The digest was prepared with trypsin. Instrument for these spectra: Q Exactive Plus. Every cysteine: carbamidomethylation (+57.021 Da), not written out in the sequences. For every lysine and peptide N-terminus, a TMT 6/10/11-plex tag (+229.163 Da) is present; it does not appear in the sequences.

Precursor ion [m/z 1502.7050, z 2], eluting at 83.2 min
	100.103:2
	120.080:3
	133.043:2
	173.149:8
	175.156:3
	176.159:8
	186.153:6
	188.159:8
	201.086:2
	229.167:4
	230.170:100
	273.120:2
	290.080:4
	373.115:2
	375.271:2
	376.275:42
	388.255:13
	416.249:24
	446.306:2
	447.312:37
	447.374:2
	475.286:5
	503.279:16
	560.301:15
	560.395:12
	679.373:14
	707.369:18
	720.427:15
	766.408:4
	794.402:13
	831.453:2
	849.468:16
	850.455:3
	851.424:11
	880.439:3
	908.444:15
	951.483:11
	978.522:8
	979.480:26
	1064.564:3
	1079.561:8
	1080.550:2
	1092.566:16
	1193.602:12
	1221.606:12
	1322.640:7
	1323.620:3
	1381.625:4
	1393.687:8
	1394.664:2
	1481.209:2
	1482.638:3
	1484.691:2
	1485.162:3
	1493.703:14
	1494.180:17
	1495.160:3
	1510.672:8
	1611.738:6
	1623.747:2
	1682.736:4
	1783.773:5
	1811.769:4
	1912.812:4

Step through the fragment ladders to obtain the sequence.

For the precursor at m/z 1502.7050 in charge state 2+, the neutral mass is 3003.395 Da.

y series, reading in from the C-terminus, initial value water plus a proton (19.018):
y1 376.275: +357.257 = K(+229.16)
y2 447.312: +71.037 = A
y3 560.395: +113.083 = L/I
y4 720.427: +160.032 = C(+57.02)
y5 849.468: +129.041 = E
y6 978.522: +129.054 = E
y7 1079.561: +101.039 = T
y8 1193.602: +114.041 = N
y9 1322.640: +129.038 = E
y10 1393.687: +71.047 = A
Whole peptide (MH+) minus the last y ion: 1610.72 = residues left unassigned

Starting from a proton (1.007), the b series reads from the N-terminus:
b1 416.249: +415.242 = W with the terminal +229.16
b2 503.279: +87.030 = S
b3 560.301: +57.022 = G
b4 707.369: +147.068 = F
b5 794.402: +87.033 = S
b6 851.424: +57.022 = G
b7 908.444: +57.020 = G
b8 979.480: +71.036 = A
b9 1092.566: +113.086 = L/I
b10 1221.606: +129.040 = E
b11 1381.625: +160.019 = C(+57.02)
b12 1510.672: +129.047 = E
b13 1611.738: +101.066 = T

The peptide that matches is WSGFSGGAIECETAENTEECIAK, with a calculated mass of 3003.400 Da. Note that the steps do not separate L from I.

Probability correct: 0.99
Interpreted peaks:
| m/z | ion |
|---|---|
| 376.275 | y1 |
| 447.312 | y2 |
| 560.395 | y3 |
| 720.427 | y4 |
| 849.468 | y5 |
| 978.522 | y6 |
| 1079.561 | y7 |
| 1193.602 | y8 |
| 1322.640 | y9 |
| 1393.687 | y10 |
| 416.249 | b1 |
| 503.279 | b2 |
| 560.301 | b3 |
| 707.369 | b4 |
| 794.402 | b5 |
| 851.424 | b6 |
| 908.444 | b7 |
| 979.480 | b8 |
| 1092.566 | b9 |
| 1221.606 | b10 |
| 1381.625 | b11 |
| 1510.672 | b12 |
| 1611.738 | b13 |
| 831.453 | y5-H2O |
| 388.255 | a1 |
| 475.286 | a2 |
| 679.373 | a4 |
| 766.408 | a5 |
| 951.483 | a8 |
| 1064.564 | a9 |
| 1493.703 | prec-H2O++ |
| 1494.180 | prec-NH3++ |
| 201.086 | internal-AE |
| 273.120 | internal-SGGA |
| 290.080 | internal-EC |
| 120.080 | immonium F |
| 133.043 | immonium C(cam) |
| 230.170 | whole tag |